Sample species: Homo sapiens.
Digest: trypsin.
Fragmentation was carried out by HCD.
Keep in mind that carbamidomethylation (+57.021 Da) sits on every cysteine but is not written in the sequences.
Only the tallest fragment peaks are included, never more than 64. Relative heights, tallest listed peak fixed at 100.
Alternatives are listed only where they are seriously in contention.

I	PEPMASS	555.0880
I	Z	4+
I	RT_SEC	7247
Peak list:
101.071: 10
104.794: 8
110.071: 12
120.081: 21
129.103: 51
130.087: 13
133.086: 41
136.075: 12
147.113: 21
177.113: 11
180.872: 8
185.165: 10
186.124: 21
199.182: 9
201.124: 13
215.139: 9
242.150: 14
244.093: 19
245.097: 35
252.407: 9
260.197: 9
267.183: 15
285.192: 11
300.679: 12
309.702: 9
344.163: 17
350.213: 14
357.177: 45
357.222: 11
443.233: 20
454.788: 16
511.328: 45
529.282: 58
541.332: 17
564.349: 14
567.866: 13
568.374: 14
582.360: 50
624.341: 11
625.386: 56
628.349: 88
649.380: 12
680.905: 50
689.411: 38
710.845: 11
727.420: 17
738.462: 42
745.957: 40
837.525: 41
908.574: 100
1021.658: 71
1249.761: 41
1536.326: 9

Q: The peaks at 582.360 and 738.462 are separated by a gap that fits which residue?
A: The interval measures 156.102 and matches arginine (R), residue mass 156.101.

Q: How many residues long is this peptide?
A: 20 residues.

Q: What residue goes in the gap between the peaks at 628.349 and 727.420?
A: They sit 99.071 apart, and that matches valine (V) (residue mass 99.068).

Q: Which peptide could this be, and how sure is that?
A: GKVPM[Oxidation]VVLQDILAVRPPQIK (confidence 0.99)

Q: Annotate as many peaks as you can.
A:
101.071 → imm. Q
129.103 → y1-H2O
130.087 → y1-NH3
147.113 → y1
186.124 → b2
242.150 → int. LQ
244.093 → int. QD
245.097 → int. PM[Oxidation]
260.197 → y2
267.183 → b3-H2O
285.192 → b3
344.163 → int. VPM[Oxidation]
357.177 → int. LQD
443.233 → int. VPM[Oxidation]V
454.788 → y8++
511.328 → y9++
529.282 → b5
564.349 → b6-CH4SO
567.866 → y10++
582.360 → y5
625.386 → y11++
628.349 → b6
680.905 → y12-NH3++
689.411 → y12++
727.420 → b7
738.462 → y6
745.957 → y13++
837.525 → y7
908.574 → y8
1021.658 → y9
1249.761 → y11

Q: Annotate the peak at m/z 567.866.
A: mz=567.866; ion=y10++; description=the last 10 residues (ILAVRPPQIK), charge 2+

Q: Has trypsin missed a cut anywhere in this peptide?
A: 1: after K2.

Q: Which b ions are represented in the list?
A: b2, b3, b5, b6 and b7.

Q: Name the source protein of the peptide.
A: Chromatin assembly factor 1 subunit A (CHAF1A, Q13111), residues 235 to 254.